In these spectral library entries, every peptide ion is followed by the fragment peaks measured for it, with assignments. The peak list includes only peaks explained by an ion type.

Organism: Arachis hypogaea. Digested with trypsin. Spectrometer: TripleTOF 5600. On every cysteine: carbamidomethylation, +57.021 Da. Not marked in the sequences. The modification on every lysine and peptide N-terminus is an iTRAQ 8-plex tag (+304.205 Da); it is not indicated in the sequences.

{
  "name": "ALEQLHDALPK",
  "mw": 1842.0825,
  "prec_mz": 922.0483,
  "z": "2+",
  "peaks": {"376.246": [0.09, "b(1)"],"451.316": [0.03, "y(1)"],"489.329": [0.03, "b(2)"],"548.365": [0.25, "y(2)"],"618.385": [0.03, "b(3)"],"661.457": [0.01, "y(3)"],"732.495": [0.04, "y(4)"],"746.429": [0.08, "b(4)"],"847.530": [0.02, "y(5)"],"859.507": [0.06, "b(5)"],"913.049": [0.01, "p-H2O^2"],"913.525": [0.01, "p-NH3^2"],"984.569": [0.03, "y(6)"],"996.559": [0.02, "b(6)"],"1111.610": [0.05, "b(7)"],"1182.634": [0.05, "b(8)"],"1295.723": [0.13, "b(9)"],"1467.850": [0.01, "y(10)"],"1843.073": [1.00, "p"]}
}
Confidence: very high, 99%

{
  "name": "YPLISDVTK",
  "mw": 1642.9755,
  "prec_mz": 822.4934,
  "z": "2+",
  "peaks": {"211.144": [0.13, "int. PL"],"305.212": [0.18, "whole tag"],"324.225": [0.04, "int. PLI"],"440.281": [0.35, "a(1)"],"451.317": [0.21, "y(1)"],"468.274": [1.00, "b(1)"],"552.361": [0.17, "y(2)"],"565.332": [0.03, "b(2)"],"651.431": [0.13, "y(3)"],"678.416": [0.09, "b(3)"],"766.456": [0.06, "y(4)"],"791.493": [0.05, "b(4)"],"853.498": [0.15, "y(5)"],"966.570": [0.06, "y(6)"],"993.549": [0.03, "b(6)"],"1079.643": [0.02, "y(7)"],"1176.712": [0.68, "y(8)"],"1643.965": [0.39, "p"]}
}
Confidence: very high, 99%